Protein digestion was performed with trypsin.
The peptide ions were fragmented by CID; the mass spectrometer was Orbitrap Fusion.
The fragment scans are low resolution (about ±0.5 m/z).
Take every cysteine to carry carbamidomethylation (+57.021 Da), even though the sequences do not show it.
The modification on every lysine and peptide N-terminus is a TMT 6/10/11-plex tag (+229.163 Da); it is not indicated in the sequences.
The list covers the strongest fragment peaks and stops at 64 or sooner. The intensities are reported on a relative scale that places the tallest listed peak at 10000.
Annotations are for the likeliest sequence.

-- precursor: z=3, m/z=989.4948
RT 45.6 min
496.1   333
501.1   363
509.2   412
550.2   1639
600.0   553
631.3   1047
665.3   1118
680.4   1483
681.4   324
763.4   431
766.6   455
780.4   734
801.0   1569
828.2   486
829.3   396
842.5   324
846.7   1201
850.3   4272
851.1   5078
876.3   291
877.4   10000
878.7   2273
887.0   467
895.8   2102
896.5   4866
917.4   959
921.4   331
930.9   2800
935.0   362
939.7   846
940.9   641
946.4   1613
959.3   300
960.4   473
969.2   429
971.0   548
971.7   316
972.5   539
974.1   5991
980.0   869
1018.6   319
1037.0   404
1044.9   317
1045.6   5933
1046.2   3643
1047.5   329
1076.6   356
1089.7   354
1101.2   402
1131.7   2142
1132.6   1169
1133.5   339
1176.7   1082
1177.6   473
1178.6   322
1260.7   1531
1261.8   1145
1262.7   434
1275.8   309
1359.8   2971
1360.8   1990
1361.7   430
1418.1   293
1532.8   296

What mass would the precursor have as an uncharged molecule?
2965.463 Da, which is the difference m/z − 1.00728 multiplied by 3.

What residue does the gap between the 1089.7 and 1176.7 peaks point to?
A residue mass of 87.0, that of serine (S), matches the observed gap of 87.0.

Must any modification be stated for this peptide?
No modification to report.

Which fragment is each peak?
y3: 550.2
y4: 665.3
y5: 780.4
y6: 877.4
y8: 1089.7
y9: 1176.7
y10: 1275.8
b6: 917.4
b7: 1018.6
b8: 1131.7
b9: 1260.7
b10: 1359.8
b10²⁺: 680.4
b12²⁺: 766.6
b13²⁺: 846.7
b14²⁺: 895.8
b15²⁺: 939.7
b17²⁺: 1045.6
y5-NH3: 763.4
y7-H2O: 972.5
b14-H2O²⁺: 887.0
b16-H2O²⁺: 980.0
b8+i: 1132.6
y9+i: 1177.6
b9+i: 1261.8
b10+i: 1360.8

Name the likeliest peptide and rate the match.
VCIDAETLEVGDCVSVIPDDSSK
How sure: very strong, 99%

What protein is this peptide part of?
DNA (cytosine-5)-methyltransferase 1 (DNMT1, P26358), residues 750 to 772.

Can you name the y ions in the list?
y3, y4, y5, y6, y8, y9 and y10.

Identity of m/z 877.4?
The signal at m/z 877.4 corresponds to y6, namely the last 6 residues (PDDSSK), charge 1+.